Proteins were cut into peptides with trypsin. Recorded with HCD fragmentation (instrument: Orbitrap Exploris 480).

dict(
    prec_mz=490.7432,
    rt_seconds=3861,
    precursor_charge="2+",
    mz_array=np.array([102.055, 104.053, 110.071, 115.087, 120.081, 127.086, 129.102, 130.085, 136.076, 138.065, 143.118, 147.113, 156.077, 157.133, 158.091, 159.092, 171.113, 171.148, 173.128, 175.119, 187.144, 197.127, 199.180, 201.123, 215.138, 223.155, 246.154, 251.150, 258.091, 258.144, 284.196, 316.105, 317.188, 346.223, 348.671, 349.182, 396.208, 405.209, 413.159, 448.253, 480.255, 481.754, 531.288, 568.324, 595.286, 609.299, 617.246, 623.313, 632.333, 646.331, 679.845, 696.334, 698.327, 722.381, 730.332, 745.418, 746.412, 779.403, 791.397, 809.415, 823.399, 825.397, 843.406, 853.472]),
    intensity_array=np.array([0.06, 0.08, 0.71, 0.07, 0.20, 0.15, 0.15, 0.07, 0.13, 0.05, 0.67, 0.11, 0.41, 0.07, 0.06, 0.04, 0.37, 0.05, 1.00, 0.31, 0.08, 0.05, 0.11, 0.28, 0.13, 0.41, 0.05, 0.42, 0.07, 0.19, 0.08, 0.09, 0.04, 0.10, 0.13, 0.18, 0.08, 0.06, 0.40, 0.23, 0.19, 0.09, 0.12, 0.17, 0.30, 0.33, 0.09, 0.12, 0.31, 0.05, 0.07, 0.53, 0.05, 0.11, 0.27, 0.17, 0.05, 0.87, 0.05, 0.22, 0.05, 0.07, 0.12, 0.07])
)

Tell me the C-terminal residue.
The residue is histidine (H).

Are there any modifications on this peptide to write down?
Yes, it is modified: carbamidomethylation on C7.

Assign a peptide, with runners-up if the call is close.
HLLGFPC(+57.02)H
Assignment confidence: firm, 99%
Competing matches: n/a

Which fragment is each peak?
110.071 imm H; 120.081 imm F; 138.065 y1-H2O; 156.077 y1; 223.155 a2; 251.150 b2; 316.105 y2; 346.223 b3-H2O; 413.159 y3; 568.324 b5; 617.246 y5; 730.332 y6; 825.397 b7
Likely co-fragmented peptide: GLLTM(+15.99)VSSR (2+, m/z 490.27): 171.113 b2; 175.119 y1; 284.196 b3; 349.182 y3; 448.253 y4; 595.286 y5; 696.334 y6; 809.415 y7